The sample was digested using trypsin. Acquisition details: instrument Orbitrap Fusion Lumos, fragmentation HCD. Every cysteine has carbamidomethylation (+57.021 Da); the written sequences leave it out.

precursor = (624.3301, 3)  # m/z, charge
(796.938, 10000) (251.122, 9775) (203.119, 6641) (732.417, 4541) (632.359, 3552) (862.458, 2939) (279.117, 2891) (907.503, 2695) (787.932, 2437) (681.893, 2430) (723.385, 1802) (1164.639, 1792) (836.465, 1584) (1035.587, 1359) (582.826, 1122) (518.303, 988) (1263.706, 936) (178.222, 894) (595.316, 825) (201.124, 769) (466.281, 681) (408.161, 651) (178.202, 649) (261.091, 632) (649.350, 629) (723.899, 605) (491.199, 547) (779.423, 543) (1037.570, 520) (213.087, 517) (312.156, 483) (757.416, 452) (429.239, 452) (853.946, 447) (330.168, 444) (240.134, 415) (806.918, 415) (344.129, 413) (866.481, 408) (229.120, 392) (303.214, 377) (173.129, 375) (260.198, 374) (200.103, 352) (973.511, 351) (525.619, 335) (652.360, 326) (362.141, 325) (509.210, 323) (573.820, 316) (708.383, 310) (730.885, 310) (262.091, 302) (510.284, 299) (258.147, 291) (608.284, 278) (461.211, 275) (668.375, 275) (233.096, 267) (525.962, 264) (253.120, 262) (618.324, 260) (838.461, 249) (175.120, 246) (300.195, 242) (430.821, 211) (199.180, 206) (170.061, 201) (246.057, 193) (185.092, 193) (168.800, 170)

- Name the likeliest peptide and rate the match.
  FMETVVEKALQEYRK
Conf.: 99%

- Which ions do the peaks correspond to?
    303.214 y_2
  466.281 y_3
  595.316 y_4
  723.385 y_5
  836.465 y_6
  907.503 y_7
  518.303 y_8++
  1164.639 y_9
  582.826 y_9++
  1263.706 y_10
  632.359 y_10++
  681.893 y_11++
  732.417 y_12++
  796.938 y_13++
  862.458 y_14++
  279.117 b_2
  408.161 b_3
  509.210 b_4
  573.820 y_9-H2O++
  723.899 y_12-NH3++
  787.932 y_13-H2O++
  491.199 b_4-H2O
  251.122 a_2
  618.324 prec-H2O+++
  173.129 TV-CO internal
  201.124 TV internal
  229.120 VE internal
  233.096 ME-CO internal
  240.134 EK-H2O internal
  258.147 EK internal
  261.091 ME internal
  300.195 TVV internal
  312.156 ETV-H2O internal
  330.168 ETV internal
  344.129 MET-H2O internal
  362.141 MET internal
  429.239 ETVV internal
  461.211 METV internal

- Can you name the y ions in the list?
  y2, y3, y4, y5, y6, y7, y8, y9, y10, y11, y12, y13 and y14.

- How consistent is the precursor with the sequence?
  Against the calculated m/z of 624.3292, the error is +1.4 ppm.

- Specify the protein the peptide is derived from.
  Clusterin (CLU, A0A5F7ZJ02), residues 470 to 484.